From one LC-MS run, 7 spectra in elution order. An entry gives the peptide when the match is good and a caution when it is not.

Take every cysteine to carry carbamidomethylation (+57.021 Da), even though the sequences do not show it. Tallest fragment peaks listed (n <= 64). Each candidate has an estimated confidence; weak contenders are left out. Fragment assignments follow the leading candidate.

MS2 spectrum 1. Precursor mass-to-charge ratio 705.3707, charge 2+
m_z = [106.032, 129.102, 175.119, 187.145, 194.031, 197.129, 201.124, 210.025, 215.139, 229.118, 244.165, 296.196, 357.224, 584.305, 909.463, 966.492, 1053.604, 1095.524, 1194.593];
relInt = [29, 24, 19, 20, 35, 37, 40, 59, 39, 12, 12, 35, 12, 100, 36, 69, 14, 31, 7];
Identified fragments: 244.165 is y2 +PK | 584.305 is y5 +PEN | 909.463 is y8 +PLD | 966.492 is y9 +G | 1095.524 is y10 +E | 1194.593 is y11 +V | 215.139 is b2 +IT | 129.102 is y1-H2O | 197.129 is b2-H2O | 296.196 is b3-H2O | 187.145 is a2 | 201.124 is internal TV | 229.118 is internal VE
Candidate sequences: {"ITVEGPLDPENPK picked at isotope +1": "very strong, 99%"}
Molecular formula: C62H101N15O22 | Protein: GTP cyclohydrolase 1 type 2 homolog (ybgI, Q88NB0) | Position in protein: 120-132 | Taxon: Pseudomonas putida | Precursor neutral mass: 1408.727 Da (M+1 peak)

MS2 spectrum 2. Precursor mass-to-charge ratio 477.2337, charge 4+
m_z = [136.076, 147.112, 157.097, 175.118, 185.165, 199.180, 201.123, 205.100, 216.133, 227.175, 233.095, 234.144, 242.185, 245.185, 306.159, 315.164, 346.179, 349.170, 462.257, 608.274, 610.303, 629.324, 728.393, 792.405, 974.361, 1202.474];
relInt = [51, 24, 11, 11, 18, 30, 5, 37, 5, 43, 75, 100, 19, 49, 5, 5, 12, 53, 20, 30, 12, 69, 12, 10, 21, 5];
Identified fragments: 147.112 is y1 +K | 234.144 is y2 +S | 349.170 is y3 +D | 462.257 is y4 +L | 242.185 is b2 +LK | 608.274 is b9^2 | 216.133 is y2-H2O | 136.076 is imm(Y)
Candidate sequences: {"LKYMYTHYDLDLDSK picked at isotope +1": "strong, 90%"}
Molecular formula: C87H129N19O27S | Protein: LPS-assembly protein LptD (lptD, A0A140FVZ0) | Position in protein: 574-588 | Taxon: Pseudomonas putida | Precursor neutral mass: 1904.906 Da (M+1 peak)

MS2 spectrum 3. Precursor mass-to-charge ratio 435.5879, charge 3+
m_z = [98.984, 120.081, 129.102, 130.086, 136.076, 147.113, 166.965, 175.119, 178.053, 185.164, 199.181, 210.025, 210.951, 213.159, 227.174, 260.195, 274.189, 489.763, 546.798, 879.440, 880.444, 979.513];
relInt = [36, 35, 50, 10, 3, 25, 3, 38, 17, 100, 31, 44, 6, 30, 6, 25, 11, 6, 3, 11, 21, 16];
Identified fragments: 147.113 is y1 +K | 260.195 is y2 +L | 880.444 is y7 | 979.513 is y8 +V | 546.798 is y9^2 +I | 213.159 is b2 +VL | 129.102 is y1-H2O | 130.086 is y1-NH3 | 185.164 is a2 | 199.181 is internal LI-CO | 227.174 is internal LI | 120.081 is imm(F)
Candidate sequences: {"VLIVDDKFN(+0.98)LK": "strong, 95%"}
Molecular formula: C61H101N13O18 | Protein: Inosine-5'-monophosphate dehydrogenase (guaB, Q88P22) | Position in protein: 182-192 | Taxon: Pseudomonas putida | Precursor neutral mass: 1303.742 Da

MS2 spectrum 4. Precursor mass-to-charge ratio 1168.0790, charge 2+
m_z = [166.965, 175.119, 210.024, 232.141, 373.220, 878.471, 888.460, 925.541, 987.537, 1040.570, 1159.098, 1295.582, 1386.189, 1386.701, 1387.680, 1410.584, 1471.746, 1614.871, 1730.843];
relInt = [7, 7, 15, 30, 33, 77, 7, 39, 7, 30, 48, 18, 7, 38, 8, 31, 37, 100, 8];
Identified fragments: 175.119 is y1 +R | 373.220 is y3 +PT | 888.460 is y8 | 987.537 is y9 +V | 1471.746 is y14 | 1730.843 is y16 +CV
Candidate sequences: {"LYQQACVGNDVVVVEGMVPTR picked at isotope +1": "moderate, 80%", "other": "very weak, 20%"}
Precursor neutral mass: 2334.143 Da (M+1 peak)

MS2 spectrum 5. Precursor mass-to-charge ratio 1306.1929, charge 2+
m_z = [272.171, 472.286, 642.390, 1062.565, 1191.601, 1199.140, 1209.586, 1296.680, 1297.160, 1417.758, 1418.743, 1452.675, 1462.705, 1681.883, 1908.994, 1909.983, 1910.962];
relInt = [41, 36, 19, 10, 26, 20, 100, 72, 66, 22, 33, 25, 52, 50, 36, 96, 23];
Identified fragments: 272.171 is y2 +PR | 472.286 is y4 +SL | 642.390 is y6 +GI | 1062.565 is y9 +QEY | 1191.601 is y10 +E | 1417.758 is y12 +LL | 1681.883 is y14 +TY | 1908.994 is y17 +GGI | 1418.743 is b14 | 1296.680 is precursor-NH3^2 | 1909.983 is y17 M+1
Candidate sequences: {"VNSQSGKGGITYLLEQEYGISLPR picked at isotope +2": "strong, 90%"}
Molecular formula: C115H185N31O38 | Protein: 2-isopropylmalate synthase (leuA, Q88P28) | Position in protein: 379-402 | Taxon: Pseudomonas putida | Precursor neutral mass: 2610.371 Da (M+2 peak)

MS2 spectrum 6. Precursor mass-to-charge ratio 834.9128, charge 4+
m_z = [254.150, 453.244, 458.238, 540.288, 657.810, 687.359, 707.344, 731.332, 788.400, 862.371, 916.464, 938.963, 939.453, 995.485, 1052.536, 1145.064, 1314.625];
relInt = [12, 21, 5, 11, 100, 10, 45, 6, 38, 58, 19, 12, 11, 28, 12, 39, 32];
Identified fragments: 540.288 is y4 | 687.359 is y5 +F | 788.400 is y6 +T | 916.464 is y7 +Q | 938.963 is b17^2 | 995.485 is b18^2 +L | 1145.064 is b21^2 +LAD
Candidate sequences: {"SRVPVINGLSDESHPCQLLADMQTFVEHR picked at isotope +1": "strong, 90%"}
Molecular formula: C142H227N43O46S2 | Protein: Ornithine carbamoyltransferase (argF, Q88NX4) | Position in protein: 118-146 | Taxon: Pseudomonas putida | Precursor neutral mass: 3335.622 Da (M+1 peak)

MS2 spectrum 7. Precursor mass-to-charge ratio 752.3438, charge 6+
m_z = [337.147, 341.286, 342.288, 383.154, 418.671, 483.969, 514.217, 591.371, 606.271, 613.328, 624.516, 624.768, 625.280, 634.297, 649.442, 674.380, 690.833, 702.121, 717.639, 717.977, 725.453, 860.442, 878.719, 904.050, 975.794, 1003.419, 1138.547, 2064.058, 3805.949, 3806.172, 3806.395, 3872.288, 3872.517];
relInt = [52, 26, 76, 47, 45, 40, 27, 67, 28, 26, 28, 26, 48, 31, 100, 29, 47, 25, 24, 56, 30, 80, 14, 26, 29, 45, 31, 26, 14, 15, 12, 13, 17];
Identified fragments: 674.380 is y5 | 860.442 is y7 +DA | 383.154 is b7^2 | 418.671 is b8^2 +A | 717.639 is b20^3 | 717.977 is b20^3 M+1
Candidate sequences: {"HNFDGGHAVFELADGGHHDHM(+15.99)VN(+0.98)VESGEVIEFFDAEIEKR picked at isotope +1": "weak, 40%", "HNFDGGHAVFELADGGHHDHM(+15.99)VNVESGEVIEFFDAEIEKR picked at isotope +2": "very weak, 20%", "other": "weak, 40%"}
The 1 Da shift has two readings: isotope or deamidation.
Precursor neutral mass: 4508.019 Da (M+1 peak)

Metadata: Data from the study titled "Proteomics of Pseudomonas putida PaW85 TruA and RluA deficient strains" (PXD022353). The sample originates from Pseudomonas putida KT2440. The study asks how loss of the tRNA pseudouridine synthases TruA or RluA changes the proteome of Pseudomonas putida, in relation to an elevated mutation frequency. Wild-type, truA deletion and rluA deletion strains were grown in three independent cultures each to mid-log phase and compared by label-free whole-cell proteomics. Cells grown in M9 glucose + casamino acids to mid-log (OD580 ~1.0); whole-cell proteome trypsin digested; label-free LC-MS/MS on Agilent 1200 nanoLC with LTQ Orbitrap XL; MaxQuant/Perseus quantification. Recorded for this sample: strain: PaW85 (KT2440 isogenic); material: whole cells; genotype: truA deletion; medium: M9 glucose + casamino acids; time: mid-log phase. Proteins were digested with trypsin. The peptides were measured on LTQ Orbitrap XL.